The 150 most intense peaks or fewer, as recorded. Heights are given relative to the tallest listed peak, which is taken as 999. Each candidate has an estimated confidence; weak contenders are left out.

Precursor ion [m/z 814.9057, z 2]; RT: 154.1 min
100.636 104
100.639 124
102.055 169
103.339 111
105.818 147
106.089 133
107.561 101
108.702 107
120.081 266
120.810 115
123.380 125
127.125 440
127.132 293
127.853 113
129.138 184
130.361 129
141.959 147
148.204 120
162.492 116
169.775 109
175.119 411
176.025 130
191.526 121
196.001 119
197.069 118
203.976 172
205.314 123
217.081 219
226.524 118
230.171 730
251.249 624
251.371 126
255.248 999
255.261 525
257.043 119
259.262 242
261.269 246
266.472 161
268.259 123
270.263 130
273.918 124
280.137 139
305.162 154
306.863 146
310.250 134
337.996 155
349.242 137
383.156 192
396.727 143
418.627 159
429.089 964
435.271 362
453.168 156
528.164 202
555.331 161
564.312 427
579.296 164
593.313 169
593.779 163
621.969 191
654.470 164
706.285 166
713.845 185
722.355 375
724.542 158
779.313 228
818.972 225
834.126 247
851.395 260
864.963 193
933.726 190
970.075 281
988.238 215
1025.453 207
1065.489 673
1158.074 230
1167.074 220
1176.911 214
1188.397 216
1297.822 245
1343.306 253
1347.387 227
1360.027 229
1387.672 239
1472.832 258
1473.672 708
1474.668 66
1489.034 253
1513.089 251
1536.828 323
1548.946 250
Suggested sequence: [+229.1629]-FTDEEVDELFR, 0.99
Molecular formula: C70[13C]4H110N15[15N]O25 | Observed mass: 1627.797 Da | Stretches of unproven order: F1-D3, V6-D7, L9-F10
Peak labels:
  175.12 y_1 +R
  435.27 y_3 +LF
  564.31 y_4 +E
  593.31 b_3 +[+229.1629]-FTD
  722.36 b_4 +E
  851.40 b_5 +E
  1065.49 b_7 +VD
  305.16 y_2-NH3
  349.24 a_1
  102.06 imm(E)
  120.08 imm(F)
  230.17 whole tag
  127.13 reporter
  127.13 reporter
  129.14 reporter

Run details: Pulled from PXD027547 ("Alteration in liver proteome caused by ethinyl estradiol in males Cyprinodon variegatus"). In terms of species, the sample is from Cyprinodon variegatus. The sample: run type: fraction series; material: liver; sex: male; TMT mix: 5 ethinyl estradiol 100 ng/L pools and 5 solvent control (DMSO) pools; time: 7 days exposure. Enzymatic digestion was performed using trypsin. Run on LTQ Orbitrap Elite.